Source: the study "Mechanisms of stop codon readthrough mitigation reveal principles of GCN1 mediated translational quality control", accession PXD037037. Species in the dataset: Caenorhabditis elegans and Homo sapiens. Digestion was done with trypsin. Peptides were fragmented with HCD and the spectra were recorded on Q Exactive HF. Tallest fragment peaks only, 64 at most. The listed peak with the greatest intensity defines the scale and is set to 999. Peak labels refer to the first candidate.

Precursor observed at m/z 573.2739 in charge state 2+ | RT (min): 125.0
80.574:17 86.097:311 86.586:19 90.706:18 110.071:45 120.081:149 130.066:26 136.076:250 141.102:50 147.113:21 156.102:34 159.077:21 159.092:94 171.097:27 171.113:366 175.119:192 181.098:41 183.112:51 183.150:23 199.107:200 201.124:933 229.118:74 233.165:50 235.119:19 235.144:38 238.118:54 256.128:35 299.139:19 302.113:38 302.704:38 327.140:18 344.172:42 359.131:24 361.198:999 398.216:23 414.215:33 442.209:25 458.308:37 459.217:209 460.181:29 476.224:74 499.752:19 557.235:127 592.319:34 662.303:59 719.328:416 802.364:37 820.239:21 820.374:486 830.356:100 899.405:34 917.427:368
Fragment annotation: 175.119 is y1, 361.198 is y2, 476.224 is y3, 662.303 is y4, 719.328 is y5, 820.374 is y6, 917.427 is y7, 459.217 is y7++, 229.118 is b2, 344.172 is y2-NH3, 802.364 is y6-H2O, 201.124 is a2, 159.077 is int. TG, 171.113 is int. PT-CO, 181.098 is int. PT-H2O, 199.107 is int. PT, 238.118 is int. PTG-H2O, 256.128 is int. PTG, 302.113 is int. WD, 442.209 is int. PTGW, 460.181 is int. TGWD, 557.235 is int. PTGWD, 86.097 is immonium L/I, 159.092 is immonium W
Ranked matches:
1) DLPTGWDWR (99%)
Modified residues: none
Intensity explained: 81%
From protein: cathepsin X (cpz-2, P92005)
Position in protein: 220-228
Species: Caenorhabditis elegans
Precursor neutral mass: 1144.533 Da